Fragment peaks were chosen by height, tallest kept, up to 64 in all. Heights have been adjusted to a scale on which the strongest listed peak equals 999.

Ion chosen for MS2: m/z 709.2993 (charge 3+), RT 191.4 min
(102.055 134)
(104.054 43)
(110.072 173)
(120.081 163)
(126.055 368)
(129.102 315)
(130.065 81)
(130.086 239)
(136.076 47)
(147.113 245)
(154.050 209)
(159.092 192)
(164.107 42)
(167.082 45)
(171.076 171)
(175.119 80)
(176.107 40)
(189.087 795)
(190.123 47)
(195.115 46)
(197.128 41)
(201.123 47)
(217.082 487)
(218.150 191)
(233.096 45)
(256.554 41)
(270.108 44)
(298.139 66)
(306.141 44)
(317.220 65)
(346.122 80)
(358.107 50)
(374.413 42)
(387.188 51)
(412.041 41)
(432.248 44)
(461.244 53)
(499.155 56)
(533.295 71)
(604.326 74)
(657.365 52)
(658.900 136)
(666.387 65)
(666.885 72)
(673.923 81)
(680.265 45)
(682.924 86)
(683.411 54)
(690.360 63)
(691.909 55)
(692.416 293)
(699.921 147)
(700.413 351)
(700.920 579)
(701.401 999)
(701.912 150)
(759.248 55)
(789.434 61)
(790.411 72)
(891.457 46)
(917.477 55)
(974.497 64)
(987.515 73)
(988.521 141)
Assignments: {"102.06": "imm E", "104.05": "imm M", "110.07": "imm H", "129.10": "y1-H2O", "130.09": "y1-NH3", "147.11": "y1", "159.09": "imm W", "189.09": "a2", "201.12": "y2-NH3", "217.08": "b2", "218.15": "y2", "317.22": "y3", "346.12": "b3", "387.19": "y7-NH3²⁺", "432.25": "y4", "533.30": "y5", "604.33": "y6", "790.41": "y7", "891.46": "y8", "974.50": "y9-CH4SO"}
Best match: SEEMDMDHIM(ox)TWATDVAK
Reliability: fair
Close rivals: SEEM(ox)DMDHIMTWATDVAK (speculative); SEEMDM(ox)DHIMTWATDVAK (speculative)
Same sequence; the site is what is uncertain.
Protein: Mitogen-activated protein kinase kinase kinase 20 (MAP3K20, Q9NYL2)
Protein positions: 99-116
Taxon: Homo sapiens

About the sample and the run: The sample was obtained from Homo sapiens. Sample conditions: material: primary fibroblasts; treatment: untreated control; extract: cytoplasmic fraction; method: LC-MS/MS data-dependent, Q Exactive, label-free. The peptides come from proteins digested with trypsin. MS/MS fragmentation: HCD.